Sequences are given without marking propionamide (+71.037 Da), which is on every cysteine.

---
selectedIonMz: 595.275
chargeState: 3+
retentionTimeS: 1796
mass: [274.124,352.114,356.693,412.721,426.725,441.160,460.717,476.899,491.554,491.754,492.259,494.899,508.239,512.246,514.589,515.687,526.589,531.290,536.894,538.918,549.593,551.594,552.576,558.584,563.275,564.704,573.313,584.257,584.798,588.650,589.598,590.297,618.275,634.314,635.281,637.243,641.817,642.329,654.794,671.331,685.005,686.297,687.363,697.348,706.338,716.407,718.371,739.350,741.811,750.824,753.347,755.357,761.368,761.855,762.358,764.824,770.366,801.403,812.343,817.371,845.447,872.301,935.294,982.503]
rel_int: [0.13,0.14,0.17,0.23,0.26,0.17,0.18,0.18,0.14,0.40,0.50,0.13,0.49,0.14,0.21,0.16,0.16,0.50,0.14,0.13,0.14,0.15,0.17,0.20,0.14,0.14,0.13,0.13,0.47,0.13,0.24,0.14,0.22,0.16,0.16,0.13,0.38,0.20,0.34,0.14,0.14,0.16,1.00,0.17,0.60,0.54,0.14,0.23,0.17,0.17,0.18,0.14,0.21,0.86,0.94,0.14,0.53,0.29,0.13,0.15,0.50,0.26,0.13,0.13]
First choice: DEQENWHEGKENIR
Certainty: 0.99
Theoretical neutral mass: 1782.7921 Da | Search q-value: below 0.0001 | Neutral mass: 1782.803 Da | Specificity: one end was not made by the enzyme | Order taken from the database: D1-E2, G9-K10, E11-R14
Assignments:
762.358 y12-NH3++ isotope
761.855 y12-NH3++
706.338 y11++
716.407 y6+
770.366 y12++
845.447 y7+
531.290 y4+
584.798 y9++
491.754 y8++
641.817 y10++
589.598 precursor-NH3+++
761.368 y12-H2O++
982.503 y8+

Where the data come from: Sample source (organism): Homo sapiens. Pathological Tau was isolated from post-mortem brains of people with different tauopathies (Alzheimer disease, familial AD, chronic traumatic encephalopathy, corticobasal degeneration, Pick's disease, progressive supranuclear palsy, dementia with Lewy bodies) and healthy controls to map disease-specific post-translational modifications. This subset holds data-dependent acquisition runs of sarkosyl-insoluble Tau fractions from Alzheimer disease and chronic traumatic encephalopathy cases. Conditions of this sample: material: cerebral cortex; clinical group: chronic traumatic encephalopathy; extract: sarkosyl-insoluble fraction. Digestion was done with trypsin. What were the spectra measured on? timsTOF Pro.